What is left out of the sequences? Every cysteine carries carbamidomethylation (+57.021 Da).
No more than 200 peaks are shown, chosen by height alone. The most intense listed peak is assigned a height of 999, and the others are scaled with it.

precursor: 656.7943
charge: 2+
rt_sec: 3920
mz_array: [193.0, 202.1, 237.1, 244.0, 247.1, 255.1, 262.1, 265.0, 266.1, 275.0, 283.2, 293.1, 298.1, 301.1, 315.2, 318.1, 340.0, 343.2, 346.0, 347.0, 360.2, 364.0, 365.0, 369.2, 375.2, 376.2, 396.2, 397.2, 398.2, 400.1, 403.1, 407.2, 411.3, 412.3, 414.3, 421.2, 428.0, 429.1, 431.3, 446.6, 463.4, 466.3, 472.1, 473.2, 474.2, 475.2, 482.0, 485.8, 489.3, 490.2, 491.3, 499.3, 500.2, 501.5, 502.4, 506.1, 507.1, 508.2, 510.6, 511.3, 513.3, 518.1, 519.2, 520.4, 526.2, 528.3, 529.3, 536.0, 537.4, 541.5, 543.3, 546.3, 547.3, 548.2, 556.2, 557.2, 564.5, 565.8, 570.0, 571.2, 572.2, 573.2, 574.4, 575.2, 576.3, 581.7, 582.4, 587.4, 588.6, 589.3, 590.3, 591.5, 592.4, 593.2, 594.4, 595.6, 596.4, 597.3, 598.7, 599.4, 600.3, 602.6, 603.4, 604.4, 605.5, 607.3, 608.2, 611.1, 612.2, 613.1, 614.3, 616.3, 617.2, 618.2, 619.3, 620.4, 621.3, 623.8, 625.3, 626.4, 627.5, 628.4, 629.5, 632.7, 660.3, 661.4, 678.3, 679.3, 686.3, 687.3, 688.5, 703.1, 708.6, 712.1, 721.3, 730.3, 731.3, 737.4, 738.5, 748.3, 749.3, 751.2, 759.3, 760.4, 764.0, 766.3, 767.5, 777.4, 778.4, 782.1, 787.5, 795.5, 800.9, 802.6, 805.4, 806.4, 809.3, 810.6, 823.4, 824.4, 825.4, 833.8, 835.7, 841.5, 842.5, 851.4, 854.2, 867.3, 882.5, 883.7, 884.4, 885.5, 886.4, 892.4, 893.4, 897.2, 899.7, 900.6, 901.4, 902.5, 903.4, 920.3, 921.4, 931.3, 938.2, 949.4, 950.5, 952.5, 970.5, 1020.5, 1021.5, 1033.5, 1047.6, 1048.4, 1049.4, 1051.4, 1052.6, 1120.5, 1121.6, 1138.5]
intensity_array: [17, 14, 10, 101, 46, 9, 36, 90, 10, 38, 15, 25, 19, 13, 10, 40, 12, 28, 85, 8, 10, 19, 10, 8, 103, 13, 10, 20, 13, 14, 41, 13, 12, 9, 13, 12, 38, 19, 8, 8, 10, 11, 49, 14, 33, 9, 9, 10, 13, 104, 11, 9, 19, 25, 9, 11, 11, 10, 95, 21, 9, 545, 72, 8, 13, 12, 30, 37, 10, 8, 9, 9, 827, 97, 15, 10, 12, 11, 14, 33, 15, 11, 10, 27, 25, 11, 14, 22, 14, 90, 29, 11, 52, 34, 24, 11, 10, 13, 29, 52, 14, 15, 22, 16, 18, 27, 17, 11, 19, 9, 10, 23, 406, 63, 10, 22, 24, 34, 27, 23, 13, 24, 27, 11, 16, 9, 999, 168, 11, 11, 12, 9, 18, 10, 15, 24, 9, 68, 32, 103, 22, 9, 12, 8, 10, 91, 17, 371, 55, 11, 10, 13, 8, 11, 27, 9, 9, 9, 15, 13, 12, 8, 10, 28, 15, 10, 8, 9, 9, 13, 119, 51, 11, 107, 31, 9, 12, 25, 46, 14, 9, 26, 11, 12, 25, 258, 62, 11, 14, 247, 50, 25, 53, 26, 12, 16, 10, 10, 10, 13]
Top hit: EYAGDVMGDLSR, firm, 99%
Mods: none | Theoretical neutral mass: 1311.5765 Da | Bond coverage: 9 of 11 | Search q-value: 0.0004 | Species: Mesomycoplasma hyopneumoniae | Stretches of unproven order: E1-Y2, S11-R12
Peak annotations: y6 678.3, y5 547.3, b5-H2O 518.1, b6-H2O 617.2, y7 777.4, y9 949.4, y10 1020.5, y6 13C 679.3, y8 892.4, y4 490.2, b7-H2O 748.3, y3 375.2, y5 13C 548.2, y10^2 510.6, b7 766.3, a2 265.0, b3-H2O 346.0, b6-H2O 13C 618.2, y9 13C 950.5, y7 13C 778.4, y10 13C 1021.5, b4-H2O 403.1, b2-H2O 275.0, y2 262.1, y8 13C 893.4, y5-H2O 529.3, b8-H2O 805.4, b9-H2O 920.3, b2 293.1, b10-H2O 1033.5, b9 938.2, b7-H2O 13C 749.3, y3 13C 376.2, b9-H2O 13C 921.4, y4 13C 491.3, b8-H2O 13C 806.4

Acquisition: The study covers Mesomycoplasma hyopneumoniae 232 and Mycoplasma feriruminatoris. Sample details: strain: 232; material: cells; medium: Hayflick medium without glucose with 0.5% sodium pyruvate; time: 48 h growth. Proteolysis: trypsin. MS/MS on LTQ Orbitrap Velos, fragmentation by CID. Fragment tolerance: 0.5 m/z.